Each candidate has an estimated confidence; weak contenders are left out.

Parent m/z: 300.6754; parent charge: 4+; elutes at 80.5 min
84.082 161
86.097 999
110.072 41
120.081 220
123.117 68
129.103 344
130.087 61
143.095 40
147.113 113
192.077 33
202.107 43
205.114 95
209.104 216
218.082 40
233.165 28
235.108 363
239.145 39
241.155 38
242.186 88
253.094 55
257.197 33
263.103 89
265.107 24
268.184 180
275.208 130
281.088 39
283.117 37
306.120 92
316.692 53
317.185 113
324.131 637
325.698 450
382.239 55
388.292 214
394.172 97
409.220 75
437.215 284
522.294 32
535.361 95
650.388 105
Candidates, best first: {"AHDLLN[+0.9840]FIKK": "99%"}
Molecular formula: C56H90N14O15; Intensity explained: 88%; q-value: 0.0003; Organism: Saccharomyces cerevisiae; Order taken from the database: A1-H2
Ions assigned:
84.082 161 immonium K-17
86.097 999 immonium L/I
110.072 41 immonium H
120.081 220 immonium F
123.117 68 unassigned
129.103 344 y1-18
130.087 61 y1-17
143.095 40 unassigned
147.113 113 y1
192.077 33 unassigned
202.107 43 unassigned
205.114 95 unassigned
209.104 216 b2
218.082 40 unassigned
233.165 28 unassigned
235.108 363 N[+0.9840]F-28 internal
239.145 39 unassigned
241.155 38 unassigned
242.186 88 IK internal
253.094 55 HD internal
257.197 33 y2-18
263.103 89 N[+0.9840]F internal
265.107 24 unassigned
268.184 180 y4^2
275.208 130 y2
281.088 39 unassigned
283.117 37 unassigned
306.120 92 b3-18
316.692 53 unassigned
317.185 113 y5-17^2
324.131 637 b3
325.698 450 y5^2
382.239 55 y6^2
388.292 214 y3
394.172 97 unassigned
409.220 75 a4
437.215 284 b4
522.294 32 unassigned
535.361 95 y4
650.388 105 y5

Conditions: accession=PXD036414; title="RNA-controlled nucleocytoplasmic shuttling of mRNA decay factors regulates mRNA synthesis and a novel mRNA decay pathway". Source organism: Saccharomyces cerevisiae. Recorded for this sample: treatment: anti-FLAG pull-down (bait Xrn1-FLAG); extract: SDS-PAGE in-gel tryptic digest. Enzymatic digestion was performed using trypsin. Measured on Q Exactive (HCD).